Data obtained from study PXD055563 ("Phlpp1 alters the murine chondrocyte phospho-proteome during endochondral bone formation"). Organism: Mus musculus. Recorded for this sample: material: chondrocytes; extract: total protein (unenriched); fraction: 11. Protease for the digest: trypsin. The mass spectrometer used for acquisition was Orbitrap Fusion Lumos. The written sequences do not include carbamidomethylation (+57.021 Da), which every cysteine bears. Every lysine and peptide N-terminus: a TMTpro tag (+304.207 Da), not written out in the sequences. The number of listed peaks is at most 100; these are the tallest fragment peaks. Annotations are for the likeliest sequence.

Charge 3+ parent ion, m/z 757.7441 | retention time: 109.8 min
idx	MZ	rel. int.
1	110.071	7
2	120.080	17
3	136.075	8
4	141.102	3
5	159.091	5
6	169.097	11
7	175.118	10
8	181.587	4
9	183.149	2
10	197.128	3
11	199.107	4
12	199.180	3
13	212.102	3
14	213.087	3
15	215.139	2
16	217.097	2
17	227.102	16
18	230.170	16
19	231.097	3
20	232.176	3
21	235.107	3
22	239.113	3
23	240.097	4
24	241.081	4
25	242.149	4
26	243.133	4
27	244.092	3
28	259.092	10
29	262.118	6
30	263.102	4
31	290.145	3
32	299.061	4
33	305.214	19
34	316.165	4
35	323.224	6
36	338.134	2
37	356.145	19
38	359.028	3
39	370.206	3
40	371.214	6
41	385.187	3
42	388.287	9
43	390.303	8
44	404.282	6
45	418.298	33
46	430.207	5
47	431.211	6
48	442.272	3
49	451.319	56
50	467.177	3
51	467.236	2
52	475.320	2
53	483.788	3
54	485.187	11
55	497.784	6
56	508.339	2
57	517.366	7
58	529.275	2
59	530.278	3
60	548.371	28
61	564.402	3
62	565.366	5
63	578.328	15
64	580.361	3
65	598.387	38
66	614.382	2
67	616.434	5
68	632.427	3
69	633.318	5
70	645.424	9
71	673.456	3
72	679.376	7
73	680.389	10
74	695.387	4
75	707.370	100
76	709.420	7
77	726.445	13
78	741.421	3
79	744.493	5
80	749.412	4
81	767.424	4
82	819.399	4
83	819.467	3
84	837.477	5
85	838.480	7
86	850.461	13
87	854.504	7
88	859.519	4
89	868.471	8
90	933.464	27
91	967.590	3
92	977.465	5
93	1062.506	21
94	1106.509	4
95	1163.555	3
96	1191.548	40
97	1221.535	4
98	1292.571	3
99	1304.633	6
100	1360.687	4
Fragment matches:
- 451.32: y_1 +K
- 598.39: y_2 +F
- 726.45: y_3 +Q
- 854.50: y_4 +Q
- 967.59: y_5 +L
- 418.30: b_1 +L
- 578.33: b_2 +C
- 707.37: b_3 +E
- 933.46: b_5 +PE
- 1062.51: b_6 +E
- 1191.55: b_7 +E
- 1304.63: b_8 +L
- 709.42: y_3-17
- 837.48: y_4-17
- 390.30: a_1
- 679.38: a_3
- 1163.56: a_7
- 199.11: internal EP-28
- 215.14: internal EL-28
- 227.10: internal EP
- 231.10: internal EE-28
- 241.08: internal EE-18
- 242.15: internal LQ
- 243.13: internal EL
- 259.09: internal EE
- 338.13: internal EPE-18
- 356.15: internal EPE
- 370.21: internal LQQ
- 485.19: internal EPEE
- 120.08: immonium F
- 305.21: tag ion
Peptide: LCEPEEELLQQFK
Match confidence: confident, 99%
Formula: C89[13C]14H165N19[15N]4O31S
Monoisotopic mass: 2270.2114 Da
Error: -0.4 ppm
Matched intensity: 59%
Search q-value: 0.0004
From protein: Inner nuclear membrane protein Man1 (Lemd3, Q9WU40)
Taxon: Mus musculus
Measured neutral mass: 2270.210 Da
Stretches of unproven order: P4-E5
Looks chimeric with: LFDSTIADEGTWTLEDR/3 at m/z 758.38, with y_1 175.12, y_2 290.15, b_2 565.37, y_5 633.32, b_3 680.39, b_4 767.42, y_6 819.40, b_5 868.47, y_8 977.47, y_9 1106.51, y_10 1221.54, y_11 1292.57